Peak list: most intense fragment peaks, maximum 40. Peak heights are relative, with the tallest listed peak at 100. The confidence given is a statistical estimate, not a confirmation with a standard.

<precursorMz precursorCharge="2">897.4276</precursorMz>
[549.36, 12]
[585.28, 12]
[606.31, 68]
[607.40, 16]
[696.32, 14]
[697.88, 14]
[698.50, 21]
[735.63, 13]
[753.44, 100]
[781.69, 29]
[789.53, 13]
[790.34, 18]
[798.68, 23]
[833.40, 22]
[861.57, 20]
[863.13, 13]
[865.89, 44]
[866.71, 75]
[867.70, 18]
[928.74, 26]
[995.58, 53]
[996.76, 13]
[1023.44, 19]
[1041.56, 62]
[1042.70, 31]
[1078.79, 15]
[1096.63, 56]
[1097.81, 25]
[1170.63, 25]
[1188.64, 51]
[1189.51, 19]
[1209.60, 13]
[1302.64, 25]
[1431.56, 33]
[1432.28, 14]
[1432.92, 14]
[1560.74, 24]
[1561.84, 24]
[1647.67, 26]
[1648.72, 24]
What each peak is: [(549.36, "y5"), (606.31, "y6"), (753.44, "y7"), (866.71, "y8"), (995.58, "y9"), (1096.63, "y10"), (1209.60, "y11"), (798.68, "y14++"), (585.28, "b5"), (698.50, "b6"), (928.74, "b8"), (1041.56, "b9"), (1188.64, "b10"), (1302.64, "b12"), (1431.56, "b13"), (1560.74, "b14"), (1647.67, "b15"), (789.53, "y14-H2O++"), (1023.44, "b9-H2O"), (1170.63, "b10-H2O"), (607.40, "y6 isotope"), (867.70, "y8 isotope"), (996.76, "y9 isotope"), (1042.70, "b9 isotope"), (1097.81, "y10 isotope"), (1189.51, "b10 isotope"), (1561.84, "b14 isotope"), (1648.72, "b15 isotope")]
Peptide call: VVQEELTELM(ox)GGEESK
Conf.: almost certain, 99%
PTMs: oxidation on M10; Calculated mass: 1792.8401 Da; Share of listed intensity explained: 80%; Bonds covered: 12 of 15; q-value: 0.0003; Order not fixed by the main ion series: Q3-E5

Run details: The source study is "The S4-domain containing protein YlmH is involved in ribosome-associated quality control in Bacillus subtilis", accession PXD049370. Sample organism: Bacillus subtilis subsp. subtilis str. 168. The sample: strain: 168; material: cells; medium: LB; extract: anti-FLAG affinity pull-down, in-gel tryptic digest. The protease here was trypsin. The peptides were measured on Q Exactive Plus. Fragment masses are of low resolution, good to about 0.5 m/z.